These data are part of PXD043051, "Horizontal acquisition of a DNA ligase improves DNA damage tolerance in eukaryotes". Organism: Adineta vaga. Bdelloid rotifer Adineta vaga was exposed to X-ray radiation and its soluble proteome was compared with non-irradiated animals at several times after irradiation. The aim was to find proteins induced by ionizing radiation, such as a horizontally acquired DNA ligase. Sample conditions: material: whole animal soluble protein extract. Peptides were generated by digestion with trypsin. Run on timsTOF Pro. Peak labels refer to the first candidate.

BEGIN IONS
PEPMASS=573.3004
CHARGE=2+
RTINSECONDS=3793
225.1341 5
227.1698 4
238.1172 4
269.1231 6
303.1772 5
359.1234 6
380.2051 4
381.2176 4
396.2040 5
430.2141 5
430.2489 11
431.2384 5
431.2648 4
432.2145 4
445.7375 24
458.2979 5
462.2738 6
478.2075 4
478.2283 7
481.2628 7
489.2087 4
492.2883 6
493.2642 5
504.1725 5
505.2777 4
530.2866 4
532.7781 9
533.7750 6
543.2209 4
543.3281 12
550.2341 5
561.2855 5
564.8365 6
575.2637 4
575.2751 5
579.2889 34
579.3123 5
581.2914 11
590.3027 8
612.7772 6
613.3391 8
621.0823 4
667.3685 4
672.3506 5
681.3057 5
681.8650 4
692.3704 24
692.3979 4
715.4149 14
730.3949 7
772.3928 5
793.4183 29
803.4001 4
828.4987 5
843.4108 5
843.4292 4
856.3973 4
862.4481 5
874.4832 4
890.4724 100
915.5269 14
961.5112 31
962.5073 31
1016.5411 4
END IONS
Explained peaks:
303.1772 → y2 +QR
432.2145 → y3 +E
579.2889 → y4 +F
692.3704 → y5 +I
793.4183 → y6 +T
890.4724 → y7 +P
445.7375 → y7^2+
961.5112 → y8 +A
481.2628 → y8^2+
843.4292 → b8
561.2855 → y4-H2O
238.1172 → b3-H2O
962.5073 → y8 M+1
Best match: SPAPTIFEQR
Conf.: 99%
Modifications: none | Share of listed intensity explained: 51% | Precursor neutral mass: 1144.586 Da | Residues the ladder does not order: S1-P2, Q9-R10